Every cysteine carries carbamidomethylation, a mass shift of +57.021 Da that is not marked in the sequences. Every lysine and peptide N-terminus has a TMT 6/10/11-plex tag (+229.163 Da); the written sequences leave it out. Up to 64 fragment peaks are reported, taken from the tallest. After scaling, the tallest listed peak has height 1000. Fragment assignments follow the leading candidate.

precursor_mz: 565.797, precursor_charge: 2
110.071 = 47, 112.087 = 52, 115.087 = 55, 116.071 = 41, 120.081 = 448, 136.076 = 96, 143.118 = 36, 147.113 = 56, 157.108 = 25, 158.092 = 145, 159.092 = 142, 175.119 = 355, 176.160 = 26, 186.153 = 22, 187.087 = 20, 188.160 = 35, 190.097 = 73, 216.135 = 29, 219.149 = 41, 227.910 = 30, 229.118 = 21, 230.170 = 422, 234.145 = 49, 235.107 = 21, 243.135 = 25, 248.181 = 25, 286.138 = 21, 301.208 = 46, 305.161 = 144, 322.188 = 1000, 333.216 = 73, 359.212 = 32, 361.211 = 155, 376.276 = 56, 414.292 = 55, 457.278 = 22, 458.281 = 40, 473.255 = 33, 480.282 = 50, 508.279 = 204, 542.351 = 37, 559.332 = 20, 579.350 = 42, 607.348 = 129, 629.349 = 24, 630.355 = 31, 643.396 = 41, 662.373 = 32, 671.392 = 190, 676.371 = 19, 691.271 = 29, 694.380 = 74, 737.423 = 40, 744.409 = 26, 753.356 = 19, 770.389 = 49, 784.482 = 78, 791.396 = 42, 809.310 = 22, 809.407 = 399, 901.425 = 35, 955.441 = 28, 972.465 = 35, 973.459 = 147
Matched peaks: 175.119 is y1 | 322.188 is y2 | 770.389 is y6 | 361.211 is b1 | 508.279 is b2 | 607.348 is b3 | 694.380 is b4 | 809.407 is b5 | 157.108 is y1-H2O | 158.092 is y1-NH3 | 305.161 is y2-NH3 | 753.356 is y6-NH3 | 676.371 is b4-H2O | 791.396 is b5-H2O | 333.216 is a1 | 480.282 is a2 | 579.350 is a3 | 112.087 is imm R-NH3 | 120.081 is imm F | 230.170 is tag ion
Best match: MFVSDFR
Probability: 99%
Lower-ranked matches: none in contention
Chemical formula: C49[13C]4H80N11[15N]O13S | Share of listed intensity explained: 66% | Source protein: Cell division control protein 45 homolog (CDC45, O75419) | Residues: 1-7 | Order taken from the database: none

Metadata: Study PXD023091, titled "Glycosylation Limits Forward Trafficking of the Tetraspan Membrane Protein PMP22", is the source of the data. The biological source of the sample is Homo sapiens. Recorded for this sample: strain: HEK293; material: cell lysate; treatment: anti-myc co-immunoprecipitation (PMP22 bait); extract: anti-myc immunoprecipitate; method: TMT 6-plex, MudPIT LC-MS/MS. Enzyme: trypsin. Fragmentation was carried out by HCD.